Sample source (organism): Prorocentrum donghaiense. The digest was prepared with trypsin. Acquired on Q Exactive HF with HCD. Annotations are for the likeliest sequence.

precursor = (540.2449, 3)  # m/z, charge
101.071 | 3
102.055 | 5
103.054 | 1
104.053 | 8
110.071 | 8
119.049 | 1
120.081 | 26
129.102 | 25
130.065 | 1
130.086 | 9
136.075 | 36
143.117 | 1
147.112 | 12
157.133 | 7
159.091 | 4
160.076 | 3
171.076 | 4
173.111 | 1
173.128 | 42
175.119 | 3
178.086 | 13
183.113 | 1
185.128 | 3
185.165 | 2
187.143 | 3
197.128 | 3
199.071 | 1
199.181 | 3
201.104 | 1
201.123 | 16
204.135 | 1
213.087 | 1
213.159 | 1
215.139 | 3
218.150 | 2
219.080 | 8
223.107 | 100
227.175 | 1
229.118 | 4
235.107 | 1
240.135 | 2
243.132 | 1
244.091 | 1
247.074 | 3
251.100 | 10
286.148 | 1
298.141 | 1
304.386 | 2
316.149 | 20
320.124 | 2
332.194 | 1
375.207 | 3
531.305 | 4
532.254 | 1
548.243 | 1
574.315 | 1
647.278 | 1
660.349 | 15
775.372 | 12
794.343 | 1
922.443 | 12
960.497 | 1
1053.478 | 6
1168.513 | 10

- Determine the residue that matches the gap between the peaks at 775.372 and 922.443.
  Subtraction gives 147.071, which matches the residue mass of phenylalanine (F) (147.068).

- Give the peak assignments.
  y1 +K = 147.112, y3 +PM = 375.207, y4 +R = 531.305, y5 +E = 660.349, y6 +D = 775.372, y7 +F = 922.443, y8 +M = 1053.478, y9 +D = 1168.513, b2 +SY = 251.100, y1-H2O = 129.102, y1-NH3 = 130.086, b3-H2O = 320.124, b5-H2O = 548.243, a2 = 223.107, internal SL-CO = 173.128, internal SL-H2O = 183.113, internal SL = 201.123, internal DM-CO = 219.080, internal LD = 229.118, internal DM = 247.074, internal ER = 286.148, internal SLD-H2O = 298.141, internal SLD = 316.149, imm. E = 102.055, imm. M = 104.053, imm. F = 120.081, imm. Y = 136.075

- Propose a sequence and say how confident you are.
  #1 SYSLDMFDERPMK (firm, 99%)

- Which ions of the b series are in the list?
  b2.

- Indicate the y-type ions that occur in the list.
  y1, y3, y4, y5, y6, y7, y8 and y9.

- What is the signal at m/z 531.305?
  Ion: y4. m/z: 531.305. Corresponds to the last 4 residues (RPMK), charge 1+.

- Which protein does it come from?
  Isochorismatase-like domain-containing protein (PCOR1329_LOCUS43281, A0ABN9TXG5, Prorocentrum cordatum), residues 202 to 214 (not unique: other genes encoding it, 1).